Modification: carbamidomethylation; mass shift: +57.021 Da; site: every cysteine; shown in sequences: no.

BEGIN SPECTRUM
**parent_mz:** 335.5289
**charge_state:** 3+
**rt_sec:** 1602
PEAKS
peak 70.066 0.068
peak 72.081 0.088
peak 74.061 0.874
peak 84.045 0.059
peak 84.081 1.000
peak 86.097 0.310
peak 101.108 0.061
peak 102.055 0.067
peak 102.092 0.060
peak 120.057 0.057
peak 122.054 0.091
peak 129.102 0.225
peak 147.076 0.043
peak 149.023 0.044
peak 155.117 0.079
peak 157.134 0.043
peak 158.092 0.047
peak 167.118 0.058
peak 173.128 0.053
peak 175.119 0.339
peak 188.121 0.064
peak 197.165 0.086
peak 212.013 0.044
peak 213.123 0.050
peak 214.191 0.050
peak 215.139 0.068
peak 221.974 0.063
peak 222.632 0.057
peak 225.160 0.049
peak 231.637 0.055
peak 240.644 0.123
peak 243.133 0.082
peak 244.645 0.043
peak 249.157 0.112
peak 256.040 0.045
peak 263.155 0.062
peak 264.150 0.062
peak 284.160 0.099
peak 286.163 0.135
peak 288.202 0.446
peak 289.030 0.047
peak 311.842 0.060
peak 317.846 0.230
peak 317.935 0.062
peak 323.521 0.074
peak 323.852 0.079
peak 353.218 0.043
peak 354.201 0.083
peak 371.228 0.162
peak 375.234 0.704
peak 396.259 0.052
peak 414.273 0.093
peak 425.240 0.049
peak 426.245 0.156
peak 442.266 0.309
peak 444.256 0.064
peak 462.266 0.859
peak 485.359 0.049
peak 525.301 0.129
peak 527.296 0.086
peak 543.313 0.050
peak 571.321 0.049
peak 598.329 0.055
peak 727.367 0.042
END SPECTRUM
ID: KIEATSSLR, probability 99%
Monoisotopic mass: 1003.5662 Da
Error: -1.3 ppm
Explained intensity: 69%
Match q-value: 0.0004
Protein: Titin (Ttn, A2ASS6)
Protein positions: 5379-5387
Protein's organism: Mus musculus
Marked peaks:
175.12: y1+
288.20: y2+
375.23: y3+
188.12: y3++
462.27: y4+
231.64: y4++
371.23: b3+
442.27: b4+
543.31: b5+
158.09: y1-NH3+
444.26: y4-H2O+
222.63: y4-H2O++
225.16: b2-NH3+
353.22: b3-H2O+
354.20: b3-NH3+
425.24: b4-NH3+
213.12: b4-NH3++
525.30: b5-H2O+
263.16: b5-H2O++
101.11: a1+
214.19: a2+
414.27: a4+
215.14: int(IE-CO)
243.13: int(IE)
74.06: imm(T)
84.05: imm(E-H2O)
84.08: imm(K-NH3)
86.10: imm(L/I)
102.06: imm(E)

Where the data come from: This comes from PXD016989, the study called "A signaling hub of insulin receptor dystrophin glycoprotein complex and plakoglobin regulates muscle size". The analysed material came from Mus musculus. Conditions of this sample: extract: anion exchange (Resource Q) protein complex fraction, SDS-PAGE lane in-gel digest. Digestion enzyme: trypsin. Instrument and fragmentation method: Q Exactive, HCD.